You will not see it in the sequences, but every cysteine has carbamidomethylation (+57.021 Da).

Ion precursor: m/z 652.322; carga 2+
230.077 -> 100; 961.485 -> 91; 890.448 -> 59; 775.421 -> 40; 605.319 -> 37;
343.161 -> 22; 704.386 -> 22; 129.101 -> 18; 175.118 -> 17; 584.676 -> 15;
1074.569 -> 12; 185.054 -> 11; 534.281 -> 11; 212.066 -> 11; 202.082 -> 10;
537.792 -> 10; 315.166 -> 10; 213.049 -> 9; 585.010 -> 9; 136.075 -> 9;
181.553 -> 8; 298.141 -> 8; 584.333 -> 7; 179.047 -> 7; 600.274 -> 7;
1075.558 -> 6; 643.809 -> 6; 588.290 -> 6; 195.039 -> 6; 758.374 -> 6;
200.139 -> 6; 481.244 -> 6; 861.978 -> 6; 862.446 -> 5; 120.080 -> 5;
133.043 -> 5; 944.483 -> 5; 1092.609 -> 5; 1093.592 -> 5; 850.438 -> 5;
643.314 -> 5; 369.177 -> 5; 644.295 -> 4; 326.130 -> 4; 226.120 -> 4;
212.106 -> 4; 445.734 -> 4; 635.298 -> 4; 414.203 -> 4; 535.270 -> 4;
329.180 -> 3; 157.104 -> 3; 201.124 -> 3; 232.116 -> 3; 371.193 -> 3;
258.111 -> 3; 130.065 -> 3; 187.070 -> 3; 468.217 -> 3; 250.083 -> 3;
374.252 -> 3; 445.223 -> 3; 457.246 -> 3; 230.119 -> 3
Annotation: y1 +R 175.12 | y3 +AK 374.25 | y4 +C 534.28 | y5 +A 605.32 | y6 +V 704.39 | y7 +A 775.42 | y8 +D 890.45 | y8(2+) 445.73 | y9 +A 961.49 | y9(2+) 481.24 | y10 +I 1074.57 | y10(2+) 537.79 | b2 +DN 230.08 | b3 +I 343.16 | b4 +A 414.20 | y5-17 588.29 | b2-18 212.07 | b2-17 213.05 | b3-17 326.13 | a2 202.08 | a3 315.17 | p-18(2+) 643.31 | p-17(2+) 643.81 | int AD 187.07 | int AK 200.14 | int ADA 258.11 | int IADA 371.19 | immonium C(cam) 133.04
Assignment: DNIADAVACAKR
Estimated probability: 99%
PTMs: only the fixed ones
Calculated mass: 1302.6350 Da
Matched intensity: 71%

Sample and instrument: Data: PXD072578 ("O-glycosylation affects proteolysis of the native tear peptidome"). Organism of origin: Homo sapiens. Recorded for this sample: material: tear fluid; extract: endogenous peptides (10 kDa filtrate). These are peptides measured without any protease digest. MS2 spectra: HCD, acquired on Orbitrap Eclipse.